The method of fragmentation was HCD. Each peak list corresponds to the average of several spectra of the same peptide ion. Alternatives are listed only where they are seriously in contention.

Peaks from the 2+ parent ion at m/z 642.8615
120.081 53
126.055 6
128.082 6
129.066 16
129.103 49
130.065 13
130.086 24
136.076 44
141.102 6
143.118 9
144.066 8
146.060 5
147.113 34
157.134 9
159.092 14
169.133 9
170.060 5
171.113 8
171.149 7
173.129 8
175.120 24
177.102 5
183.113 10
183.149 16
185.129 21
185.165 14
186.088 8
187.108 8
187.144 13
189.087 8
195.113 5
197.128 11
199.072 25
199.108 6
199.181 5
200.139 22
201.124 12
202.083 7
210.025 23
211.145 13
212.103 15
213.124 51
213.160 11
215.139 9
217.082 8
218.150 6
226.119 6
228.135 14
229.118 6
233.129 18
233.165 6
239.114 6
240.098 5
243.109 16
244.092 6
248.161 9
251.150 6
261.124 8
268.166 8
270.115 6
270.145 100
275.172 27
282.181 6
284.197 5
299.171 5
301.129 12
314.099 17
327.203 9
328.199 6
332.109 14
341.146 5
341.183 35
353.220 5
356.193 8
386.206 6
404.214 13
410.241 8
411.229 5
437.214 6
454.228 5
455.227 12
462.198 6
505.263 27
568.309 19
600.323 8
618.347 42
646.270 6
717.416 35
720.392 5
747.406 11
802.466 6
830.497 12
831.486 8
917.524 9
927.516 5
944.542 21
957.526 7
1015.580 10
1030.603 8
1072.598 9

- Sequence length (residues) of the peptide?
  Number of residues: 13.

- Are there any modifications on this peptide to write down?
  Yes, as follows: formylation on the N-terminus.

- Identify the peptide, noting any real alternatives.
  1. (fo)-ALGANLVLTEGAK, 99%

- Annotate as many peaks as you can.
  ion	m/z
b3	270.145
b2	213.124
y1-H2O	129.103
y6	618.347
y7	717.416
b4	341.183
y1	147.113
y5	505.263
y3	275.172
y1-NH3	130.086
y2-H2O	200.139
a2	185.129
y9	944.542
b6	568.309
int(GAN)	243.109
y4	404.214
y8	830.497
b5	455.227
y2-NH3	201.124
y10	1015.580
y11	1072.598
int(NLV)	327.203
int(LGAN)	356.193
y4-H2O	386.206
b5-H2O	437.214
y2	218.150
y9-NH3	927.516
int(ANL)	299.171
b2-H2O	195.113

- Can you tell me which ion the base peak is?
  m/z 270.145: b3, the first 3 residues (ALG), charge 1+.

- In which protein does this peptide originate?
  Cysteine synthase A (cysK, P0ABK5), residues 106 to 118.